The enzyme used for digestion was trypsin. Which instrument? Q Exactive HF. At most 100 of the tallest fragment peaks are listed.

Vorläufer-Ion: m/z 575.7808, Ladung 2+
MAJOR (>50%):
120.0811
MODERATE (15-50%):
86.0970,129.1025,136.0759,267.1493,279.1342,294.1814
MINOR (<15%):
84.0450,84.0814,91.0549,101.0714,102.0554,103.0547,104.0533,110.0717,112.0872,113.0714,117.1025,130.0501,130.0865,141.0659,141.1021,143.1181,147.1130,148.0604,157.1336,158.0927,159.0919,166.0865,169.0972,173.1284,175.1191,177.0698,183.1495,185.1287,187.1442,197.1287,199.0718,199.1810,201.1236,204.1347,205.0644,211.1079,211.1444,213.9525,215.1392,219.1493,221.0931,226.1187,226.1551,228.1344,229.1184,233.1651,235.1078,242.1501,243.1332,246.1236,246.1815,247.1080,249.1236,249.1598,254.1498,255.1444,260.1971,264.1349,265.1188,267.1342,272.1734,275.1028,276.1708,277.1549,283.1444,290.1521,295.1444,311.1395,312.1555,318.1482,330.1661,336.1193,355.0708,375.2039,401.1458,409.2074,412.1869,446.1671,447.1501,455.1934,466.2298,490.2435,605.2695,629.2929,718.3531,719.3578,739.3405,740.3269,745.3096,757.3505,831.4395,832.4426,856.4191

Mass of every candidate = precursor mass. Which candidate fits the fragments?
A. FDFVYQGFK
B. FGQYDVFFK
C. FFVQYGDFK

C
How many b and y ions match? 2 for A, 2 for B and 8 for C.

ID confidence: 99%
Annotated peaks: y1 = 147.1130; y2 = 294.1814; y3 = 409.2074; y4 = 466.2298; y5 = 629.2929; y6 = 757.3505; y7 = 856.4191; b2 = 295.1444; y1-H2O = 129.1025; y1-NH3 = 130.0865; y2-H2O = 276.1708; y2-NH3 = 277.1549; y6-H2O = 739.3405; y6-NH3 = 740.3269; a2 = 267.1493; int YG = 221.0931; int VQ = 228.1344; int YGD = 336.1193; int FVQ = 375.2039; Imm-Q-NH3 = 84.0450; Imm-K-NH3 = 84.0814; Imm-Q = 101.0714; Imm-F = 120.0811; Imm-Y = 136.0759